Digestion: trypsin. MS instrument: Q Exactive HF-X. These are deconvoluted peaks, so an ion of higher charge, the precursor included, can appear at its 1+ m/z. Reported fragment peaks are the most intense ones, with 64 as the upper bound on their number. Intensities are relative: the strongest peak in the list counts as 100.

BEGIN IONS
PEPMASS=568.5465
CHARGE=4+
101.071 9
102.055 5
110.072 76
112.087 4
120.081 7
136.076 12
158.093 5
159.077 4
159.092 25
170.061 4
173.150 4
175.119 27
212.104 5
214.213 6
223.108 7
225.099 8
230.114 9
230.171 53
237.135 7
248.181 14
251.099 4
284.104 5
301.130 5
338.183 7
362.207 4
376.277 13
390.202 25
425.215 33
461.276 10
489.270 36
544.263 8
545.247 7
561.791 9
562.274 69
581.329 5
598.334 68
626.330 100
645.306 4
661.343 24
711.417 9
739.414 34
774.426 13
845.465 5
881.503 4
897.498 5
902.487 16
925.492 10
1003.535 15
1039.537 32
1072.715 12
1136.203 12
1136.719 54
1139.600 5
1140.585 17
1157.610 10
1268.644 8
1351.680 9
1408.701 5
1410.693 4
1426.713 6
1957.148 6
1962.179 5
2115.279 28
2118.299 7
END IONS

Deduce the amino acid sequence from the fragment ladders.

At charge 4+, a precursor m/z of 568.5465 gives a neutral mass of 2270.157 Da.

The y ladder begins at 19.018 (water plus a proton) and is read from the C-terminus:
y1 175.119: +156.101 = R
y2 338.183: +163.064 = Y
y3 425.215: +87.032 = S
y4 562.274: +137.059 = H
y5 661.343: +99.069 = V
y6 774.426: +113.083 = L/I
y7 845.465: +71.039 = A
y8 902.487: +57.022 = G
y9 1003.535: +101.048 = T
The whole peptide (MH+) lies 1267.63 above the last y ion, matching a gap of unknown composition

We read the b series from the N-terminus, starting from a proton (1.007):
b1 390.202: +389.195 = C(+57.02) with the terminal +229.16
b2 489.270: +99.068 = V
b3 626.330: +137.060 = H
b4 739.414: +113.084 = L/I
b5 925.492: +186.078 = W
b6 1039.537: +114.045 = N
b7 1140.585: +101.048 = T
b8 1268.644: +128.059 = Q
b10 1426.713: +158.069 = possibly A + S, or G + T

The matched sequence, (+229.16)-C(+57.02)VHIWNTQTGALVHSYR, has a theoretical mass of 2270.158 Da. Caveat: nothing in these steps tells L from I.

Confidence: 0.99
Peak identities: b3 = 626.33; H immonium = 110.07; y4 = 562.27; a3 = 598.33; intact tag = 230.17; b2 = 489.27; b4 = 739.41; y3 = 425.22; b6 = 1039.54; y1 = 175.12; b1 = 390.20; W immonium = 159.09; y5 = 661.34; b7 = 1140.59; y8 = 902.49; y9 = 1003.54; y6 = 774.43; Y immonium = 136.08; b5 = 925.49; a2 = 461.28; b9-H2O = 1351.68; b7-H2O++ = 561.79; a4 = 711.42; internal TQ = 230.11; Q immonium = 101.07; y4-H2O = 544.26; internal HS = 225.10; b8 = 1268.64; y4-NH3 = 545.25; y2 = 338.18; internal VH = 237.14; b10 = 1426.71; y1-NH3 = 158.09; a5 = 897.50; internal WN = 301.13; y7 = 845.47; b10-H2O = 1408.70; internal TQ-H2O = 212.10; a1 = 362.21; internal TG = 159.08; R-NH3 immonium = 112.09